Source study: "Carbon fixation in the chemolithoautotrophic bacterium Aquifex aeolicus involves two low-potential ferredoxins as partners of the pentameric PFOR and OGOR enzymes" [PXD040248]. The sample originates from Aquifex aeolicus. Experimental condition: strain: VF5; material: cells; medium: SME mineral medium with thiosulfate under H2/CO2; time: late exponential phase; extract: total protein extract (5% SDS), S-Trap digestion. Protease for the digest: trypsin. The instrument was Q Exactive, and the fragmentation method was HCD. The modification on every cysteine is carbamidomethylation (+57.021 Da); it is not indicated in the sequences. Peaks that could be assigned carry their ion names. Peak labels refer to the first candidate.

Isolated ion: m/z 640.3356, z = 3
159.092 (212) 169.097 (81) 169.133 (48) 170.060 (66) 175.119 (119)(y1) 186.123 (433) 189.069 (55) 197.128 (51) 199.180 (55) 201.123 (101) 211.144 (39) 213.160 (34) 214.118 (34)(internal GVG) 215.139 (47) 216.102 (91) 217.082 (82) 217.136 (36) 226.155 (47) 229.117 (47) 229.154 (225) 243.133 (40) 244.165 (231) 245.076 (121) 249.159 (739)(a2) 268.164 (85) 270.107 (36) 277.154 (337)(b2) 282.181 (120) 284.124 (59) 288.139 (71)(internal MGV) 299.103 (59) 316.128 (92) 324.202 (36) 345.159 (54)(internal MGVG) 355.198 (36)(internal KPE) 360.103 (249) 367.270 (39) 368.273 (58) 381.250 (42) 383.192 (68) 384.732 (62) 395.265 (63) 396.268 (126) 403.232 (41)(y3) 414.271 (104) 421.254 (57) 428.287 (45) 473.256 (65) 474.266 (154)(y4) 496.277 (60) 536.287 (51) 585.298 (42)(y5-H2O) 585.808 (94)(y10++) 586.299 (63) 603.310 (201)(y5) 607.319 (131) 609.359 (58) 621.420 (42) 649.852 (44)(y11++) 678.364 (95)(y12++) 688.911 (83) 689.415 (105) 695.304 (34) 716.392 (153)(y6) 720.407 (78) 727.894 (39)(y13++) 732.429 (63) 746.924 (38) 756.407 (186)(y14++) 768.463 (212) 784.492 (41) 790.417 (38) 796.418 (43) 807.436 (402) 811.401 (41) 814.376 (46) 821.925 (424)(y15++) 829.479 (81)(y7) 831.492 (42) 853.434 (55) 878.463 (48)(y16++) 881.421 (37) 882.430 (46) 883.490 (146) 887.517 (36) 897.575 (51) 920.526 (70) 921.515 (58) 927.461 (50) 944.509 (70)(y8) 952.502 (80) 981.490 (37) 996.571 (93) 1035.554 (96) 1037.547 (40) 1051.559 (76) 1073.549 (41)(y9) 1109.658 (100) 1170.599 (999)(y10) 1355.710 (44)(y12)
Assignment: YLMGVGKPEDILEAVER
Probability correct: 99%
Chemical formula: C85H139N21O27S
Intensity explained: 40%
Backbone bonds with an ion: 15 of 16
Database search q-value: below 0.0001
Neutral mass: 1917.985 Da
Stretches of unproven order: V15-E16